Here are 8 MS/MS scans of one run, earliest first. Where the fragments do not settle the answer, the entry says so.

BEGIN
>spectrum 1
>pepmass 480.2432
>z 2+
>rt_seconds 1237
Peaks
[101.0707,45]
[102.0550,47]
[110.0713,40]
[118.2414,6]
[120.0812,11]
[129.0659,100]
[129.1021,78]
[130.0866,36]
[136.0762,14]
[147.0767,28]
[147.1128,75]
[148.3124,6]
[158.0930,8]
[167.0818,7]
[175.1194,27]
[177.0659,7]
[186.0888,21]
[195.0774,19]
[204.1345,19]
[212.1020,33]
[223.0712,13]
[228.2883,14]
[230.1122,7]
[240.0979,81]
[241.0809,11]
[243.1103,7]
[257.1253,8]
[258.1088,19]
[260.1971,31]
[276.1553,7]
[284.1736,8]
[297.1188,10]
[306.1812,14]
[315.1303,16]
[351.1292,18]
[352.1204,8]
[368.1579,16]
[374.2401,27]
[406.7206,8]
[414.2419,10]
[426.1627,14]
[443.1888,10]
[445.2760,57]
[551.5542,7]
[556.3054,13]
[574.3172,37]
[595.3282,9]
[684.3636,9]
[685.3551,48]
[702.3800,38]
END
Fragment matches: 101.07 is imm Q | 102.06 is a1 | 129.10 is y1-H2O | 130.09 is y1-NH3 | 147.11 is y1 | 158.09 is internal-AN-CO | 186.09 is internal-AN | 230.11 is a2 | 240.10 is b2-H2O | 241.08 is b2-NH3 | 257.13 is internal-QQ | 258.11 is b2 | 260.20 is y2 | 297.12 is internal-EAN-H2O | 315.13 is internal-EAN | 368.16 is b3-H2O | 374.24 is y3 | 406.72 is y7-H2O²⁺ | 443.19 is internal-QEAN | 445.28 is y4 | 556.31 is y5-H2O | 574.32 is y5 | 684.36 is y6-H2O | 685.36 is y6-NH3 | 702.38 is y6
ID: EQQEANIK
Confidence: very strong, 98%
Explained intensity: 63%
Species: Bombyx mori
Stretches of unproven order: E1-Q2

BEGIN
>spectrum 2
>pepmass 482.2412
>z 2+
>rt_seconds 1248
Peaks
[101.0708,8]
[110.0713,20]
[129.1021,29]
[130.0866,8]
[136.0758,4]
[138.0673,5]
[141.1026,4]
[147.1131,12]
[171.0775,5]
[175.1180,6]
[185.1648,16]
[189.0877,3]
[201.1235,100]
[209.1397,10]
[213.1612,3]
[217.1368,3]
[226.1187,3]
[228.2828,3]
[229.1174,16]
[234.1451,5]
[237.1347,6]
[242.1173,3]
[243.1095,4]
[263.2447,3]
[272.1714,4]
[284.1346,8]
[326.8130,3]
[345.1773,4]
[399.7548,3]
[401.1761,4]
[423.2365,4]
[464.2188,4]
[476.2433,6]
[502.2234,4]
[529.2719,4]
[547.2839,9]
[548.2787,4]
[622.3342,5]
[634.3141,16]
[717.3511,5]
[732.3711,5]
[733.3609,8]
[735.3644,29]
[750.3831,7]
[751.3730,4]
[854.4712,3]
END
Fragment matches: 101.07 is imm Q | 129.10 is y1-H2O | 130.09 is y1-NH3 | 147.11 is y1 | 171.08 is internal-TS-H2O | 189.09 is internal-TS | 201.12 is a2 | 229.12 is b2 | 234.15 is y2 | 243.11 is internal-NQ | 345.18 is y3-NH3 | 401.18 is internal-SANQ | 476.24 is y4 | 529.27 is y5-H2O | 547.28 is y5 | 634.31 is y6 | 717.35 is y7-H2O | 735.36 is y7
ID: DITSANQSK
Confidence: very strong, 98%
Explained intensity: 63%
Species: Bombyx mori
Stretches of unproven order: D1-I2, N6-Q7

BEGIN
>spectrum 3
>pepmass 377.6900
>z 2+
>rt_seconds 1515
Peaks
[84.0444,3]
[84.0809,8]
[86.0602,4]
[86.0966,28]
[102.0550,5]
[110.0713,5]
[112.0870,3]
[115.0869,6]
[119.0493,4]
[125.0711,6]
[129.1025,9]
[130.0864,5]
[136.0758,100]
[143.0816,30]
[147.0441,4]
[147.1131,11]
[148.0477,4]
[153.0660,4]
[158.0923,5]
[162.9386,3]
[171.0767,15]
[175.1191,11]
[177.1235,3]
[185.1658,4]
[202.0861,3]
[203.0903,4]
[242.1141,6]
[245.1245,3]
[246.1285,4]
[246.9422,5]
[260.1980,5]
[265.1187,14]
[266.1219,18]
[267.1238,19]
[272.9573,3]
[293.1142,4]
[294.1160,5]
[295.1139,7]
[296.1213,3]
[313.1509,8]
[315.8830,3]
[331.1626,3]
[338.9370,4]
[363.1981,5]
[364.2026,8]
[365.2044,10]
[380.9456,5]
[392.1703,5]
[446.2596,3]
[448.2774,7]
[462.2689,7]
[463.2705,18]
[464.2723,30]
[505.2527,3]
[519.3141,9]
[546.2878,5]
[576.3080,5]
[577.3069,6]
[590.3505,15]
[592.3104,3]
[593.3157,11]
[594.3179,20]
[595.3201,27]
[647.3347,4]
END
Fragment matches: nothing assigned
ID: unassigned

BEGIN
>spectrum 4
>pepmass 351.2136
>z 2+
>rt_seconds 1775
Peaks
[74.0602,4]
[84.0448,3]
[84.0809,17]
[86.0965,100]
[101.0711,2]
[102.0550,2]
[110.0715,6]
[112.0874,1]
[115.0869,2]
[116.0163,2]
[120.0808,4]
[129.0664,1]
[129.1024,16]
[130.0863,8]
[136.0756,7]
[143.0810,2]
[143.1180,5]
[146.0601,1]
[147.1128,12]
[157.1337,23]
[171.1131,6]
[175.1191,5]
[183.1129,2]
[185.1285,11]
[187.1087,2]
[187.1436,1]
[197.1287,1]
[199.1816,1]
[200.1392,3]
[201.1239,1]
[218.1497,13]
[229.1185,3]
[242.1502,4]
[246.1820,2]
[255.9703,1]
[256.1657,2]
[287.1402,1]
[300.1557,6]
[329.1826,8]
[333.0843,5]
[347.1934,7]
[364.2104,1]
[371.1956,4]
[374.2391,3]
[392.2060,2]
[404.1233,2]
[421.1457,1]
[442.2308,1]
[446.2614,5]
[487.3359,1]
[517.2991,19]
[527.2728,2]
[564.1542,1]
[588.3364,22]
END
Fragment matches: 84.04 is imm E-H2O | 84.08 is imm K-NH3 | 86.10 is imm L/I | 102.06 is imm E | 115.09 is internal-AA-CO | 129.10 is y1-H2O | 130.09 is y1-NH3 | 143.08 is internal-AA | 143.12 is internal-AV-CO | 147.11 is y1 | 157.13 is a2 | 171.11 is internal-AV | 185.13 is b2 | 200.14 is y2-H2O | 201.12 is y2-NH3 | 218.15 is y2 | 229.12 is internal-VE | 242.15 is internal-AAV | 256.17 is b3 | 300.16 is internal-AVE | 329.18 is y3-H2O | 347.19 is y3 | 371.20 is internal-AAVE | 446.26 is y4 | 517.30 is y5 | 588.34 is y6
ID: LAAVEAK
Confidence: strong, 95%
Explained intensity: 82%
Stretches of unproven order: none

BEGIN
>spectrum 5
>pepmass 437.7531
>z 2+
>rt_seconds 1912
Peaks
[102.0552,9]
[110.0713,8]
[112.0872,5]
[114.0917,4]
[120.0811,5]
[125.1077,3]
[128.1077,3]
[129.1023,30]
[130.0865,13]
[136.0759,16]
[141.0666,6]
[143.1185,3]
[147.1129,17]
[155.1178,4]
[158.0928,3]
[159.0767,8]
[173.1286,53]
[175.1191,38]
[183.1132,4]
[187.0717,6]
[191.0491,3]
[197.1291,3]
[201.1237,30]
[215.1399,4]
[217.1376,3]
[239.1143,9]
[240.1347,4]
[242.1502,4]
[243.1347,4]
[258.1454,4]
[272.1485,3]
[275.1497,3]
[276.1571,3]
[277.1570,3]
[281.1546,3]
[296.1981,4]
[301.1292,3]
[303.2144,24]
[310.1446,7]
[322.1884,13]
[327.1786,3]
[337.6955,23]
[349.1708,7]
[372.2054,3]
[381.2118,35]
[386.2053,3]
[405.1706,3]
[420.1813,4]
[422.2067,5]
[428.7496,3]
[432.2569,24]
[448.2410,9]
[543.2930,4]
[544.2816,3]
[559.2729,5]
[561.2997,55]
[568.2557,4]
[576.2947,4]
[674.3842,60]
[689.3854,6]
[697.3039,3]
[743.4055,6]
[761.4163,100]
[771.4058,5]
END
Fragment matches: 102.06 is imm E | 112.09 is imm R-NH3 | 158.09 is y1-NH3 | 173.13 is a2 | 175.12 is y1 | 183.11 is b2-H2O | 201.12 is b2 | 215.14 is internal-LE-CO | 240.13 is internal-EK-H2O | 243.13 is internal-LE | 258.15 is internal-EK | 272.15 is y4-H2O²⁺ | 281.15 is y4²⁺ | 296.20 is b3-H2O | 303.21 is y2 | 337.70 is y5²⁺ | 372.21 is y6-H2O²⁺ | 381.21 is y6²⁺ | 428.75 is precursor-H2O²⁺ | 432.26 is y3 | 543.29 is y4-H2O | 561.30 is y4 | 674.38 is y5 | 743.41 is y6-H2O | 761.42 is y6
ID: LSLEEKR
Confidence: strong, 95%
Explained intensity: 67%
Species: Bombyx mori
Stretches of unproven order: none

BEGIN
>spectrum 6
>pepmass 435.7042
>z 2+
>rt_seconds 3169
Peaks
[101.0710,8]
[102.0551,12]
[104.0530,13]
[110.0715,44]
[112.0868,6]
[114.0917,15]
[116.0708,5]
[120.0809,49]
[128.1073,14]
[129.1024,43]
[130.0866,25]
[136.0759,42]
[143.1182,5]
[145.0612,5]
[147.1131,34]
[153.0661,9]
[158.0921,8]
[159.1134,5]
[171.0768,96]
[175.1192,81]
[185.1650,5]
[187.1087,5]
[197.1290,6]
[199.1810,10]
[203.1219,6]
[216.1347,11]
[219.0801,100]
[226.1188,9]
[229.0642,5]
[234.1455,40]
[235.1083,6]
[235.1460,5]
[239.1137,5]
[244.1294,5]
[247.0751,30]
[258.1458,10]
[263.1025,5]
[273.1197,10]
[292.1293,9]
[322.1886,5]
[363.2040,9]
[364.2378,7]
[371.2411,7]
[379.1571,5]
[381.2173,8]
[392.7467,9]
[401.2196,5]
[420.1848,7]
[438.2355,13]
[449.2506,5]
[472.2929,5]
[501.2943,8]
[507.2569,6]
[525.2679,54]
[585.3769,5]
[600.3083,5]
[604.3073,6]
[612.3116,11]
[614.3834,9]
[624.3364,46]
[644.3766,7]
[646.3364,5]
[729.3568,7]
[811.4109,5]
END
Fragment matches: 104.05 is imm M | 120.08 is imm F | 129.10 is y1-H2O | 130.09 is y1-NH3 | 145.06 is internal-SG | 147.11 is y1 | 159.11 is internal-VS-CO | 187.11 is internal-VS | 216.13 is y2-H2O | 219.08 is a2 | 226.12 is internal-VSG-H2O | 229.06 is b2-H2O | 234.15 is y2 | 235.11 is internal-FS | 244.13 is internal-VSG | 247.08 is b2 | 292.13 is internal-SGF | 363.20 is y3-H2O | 381.22 is y3 | 438.24 is y4 | 507.26 is y5-H2O | 525.27 is y5 | 624.34 is y6
ID: DMVSGFSK
Confidence: very strong, 98%
Explained intensity: 50%
Species: Bombyx mori
Stretches of unproven order: D1-M2

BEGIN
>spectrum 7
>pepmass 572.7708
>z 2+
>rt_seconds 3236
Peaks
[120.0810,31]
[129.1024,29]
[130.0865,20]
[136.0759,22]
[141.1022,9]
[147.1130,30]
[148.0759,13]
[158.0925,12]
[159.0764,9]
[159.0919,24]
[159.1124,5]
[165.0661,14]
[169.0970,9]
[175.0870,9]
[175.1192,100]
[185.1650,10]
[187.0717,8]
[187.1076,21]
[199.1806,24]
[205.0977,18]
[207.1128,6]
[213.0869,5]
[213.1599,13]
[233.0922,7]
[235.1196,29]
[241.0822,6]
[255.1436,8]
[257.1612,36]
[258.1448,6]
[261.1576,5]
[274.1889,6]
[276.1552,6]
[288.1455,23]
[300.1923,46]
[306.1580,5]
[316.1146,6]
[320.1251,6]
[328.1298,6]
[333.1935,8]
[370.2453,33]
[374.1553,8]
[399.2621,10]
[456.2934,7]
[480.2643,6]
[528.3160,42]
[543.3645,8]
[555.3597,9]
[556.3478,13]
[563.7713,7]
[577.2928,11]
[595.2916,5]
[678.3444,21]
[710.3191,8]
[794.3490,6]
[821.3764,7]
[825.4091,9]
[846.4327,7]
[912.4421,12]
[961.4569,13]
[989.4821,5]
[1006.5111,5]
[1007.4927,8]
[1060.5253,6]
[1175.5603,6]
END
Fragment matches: nothing assigned
ID: none found

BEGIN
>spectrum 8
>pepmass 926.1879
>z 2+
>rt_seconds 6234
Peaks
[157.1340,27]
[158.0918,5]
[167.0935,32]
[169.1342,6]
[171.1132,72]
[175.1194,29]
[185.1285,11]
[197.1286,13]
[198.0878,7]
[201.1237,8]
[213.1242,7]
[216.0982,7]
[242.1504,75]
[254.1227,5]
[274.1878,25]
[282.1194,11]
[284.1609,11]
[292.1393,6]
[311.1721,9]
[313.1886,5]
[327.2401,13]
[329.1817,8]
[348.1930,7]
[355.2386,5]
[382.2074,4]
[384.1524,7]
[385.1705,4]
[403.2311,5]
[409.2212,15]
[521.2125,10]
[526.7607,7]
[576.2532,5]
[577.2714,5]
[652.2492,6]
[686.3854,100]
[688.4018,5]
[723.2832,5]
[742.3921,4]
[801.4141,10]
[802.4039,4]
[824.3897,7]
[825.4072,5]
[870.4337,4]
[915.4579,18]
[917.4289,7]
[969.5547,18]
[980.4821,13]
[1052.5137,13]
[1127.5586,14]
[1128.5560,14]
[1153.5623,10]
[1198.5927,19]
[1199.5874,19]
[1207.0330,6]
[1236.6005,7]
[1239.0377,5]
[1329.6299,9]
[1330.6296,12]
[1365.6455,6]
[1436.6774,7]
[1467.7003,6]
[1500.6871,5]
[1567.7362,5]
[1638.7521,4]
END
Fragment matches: nothing assigned
ID: none found

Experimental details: Material from Bombyx mori was analysed. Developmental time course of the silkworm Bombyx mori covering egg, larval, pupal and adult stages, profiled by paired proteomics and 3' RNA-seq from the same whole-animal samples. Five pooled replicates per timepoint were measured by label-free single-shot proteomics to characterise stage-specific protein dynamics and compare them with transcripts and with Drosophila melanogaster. Sample details: material: whole animal; time: egg, freshly laid (white); stage: egg. Proteins were proteolysed with trypsin. Precursors were fragmented using HCD; instrument: Orbitrap Exploris 480.